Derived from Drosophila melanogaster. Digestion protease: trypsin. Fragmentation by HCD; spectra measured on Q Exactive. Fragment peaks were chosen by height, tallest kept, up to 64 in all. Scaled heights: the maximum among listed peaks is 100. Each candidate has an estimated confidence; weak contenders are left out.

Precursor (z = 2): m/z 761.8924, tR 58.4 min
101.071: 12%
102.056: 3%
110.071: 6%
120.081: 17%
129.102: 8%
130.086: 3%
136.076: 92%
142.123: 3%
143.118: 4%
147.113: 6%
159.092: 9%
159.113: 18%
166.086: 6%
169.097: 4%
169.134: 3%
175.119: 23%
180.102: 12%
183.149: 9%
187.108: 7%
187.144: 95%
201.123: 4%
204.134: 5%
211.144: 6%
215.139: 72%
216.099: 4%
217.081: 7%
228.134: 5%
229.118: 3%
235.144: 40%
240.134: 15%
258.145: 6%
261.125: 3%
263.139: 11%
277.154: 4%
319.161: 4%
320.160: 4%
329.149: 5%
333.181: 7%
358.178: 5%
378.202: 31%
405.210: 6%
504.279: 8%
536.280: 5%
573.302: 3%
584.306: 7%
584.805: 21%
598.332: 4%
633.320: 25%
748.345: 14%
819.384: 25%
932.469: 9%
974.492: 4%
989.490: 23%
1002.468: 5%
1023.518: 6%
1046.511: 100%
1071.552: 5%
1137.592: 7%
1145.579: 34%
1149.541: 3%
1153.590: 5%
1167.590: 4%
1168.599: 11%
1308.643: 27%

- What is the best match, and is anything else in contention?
    TIYVGGLADEVTER (99%)

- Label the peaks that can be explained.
  102.056 is immonium E, 136.076 is immonium Y, 175.119 is y1, 187.144 is a2, 201.123 is internal VT, 215.139 is b2, 228.134 is internal GGL, 229.118 is internal EV, 235.144 is internal YV-CO, 263.139 is internal YV, 277.154 is internal IY, 320.160 is internal YVG, 378.202 is b3, 405.210 is y3, 504.279 is y4, 633.320 is y5, 748.345 is y6, 819.384 is y7, 932.469 is y8, 989.490 is y9, 1046.511 is y10, 1145.579 is y11, 1308.643 is y12

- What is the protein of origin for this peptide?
  Peptidyl-prolyl cis-trans isomerase E (cyp33, Q9V3G3), residues 7 to 20.

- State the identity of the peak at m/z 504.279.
  The peak at m/z 504.279 comes from y4, that is, the last 4 residues (VTER), charge 1+.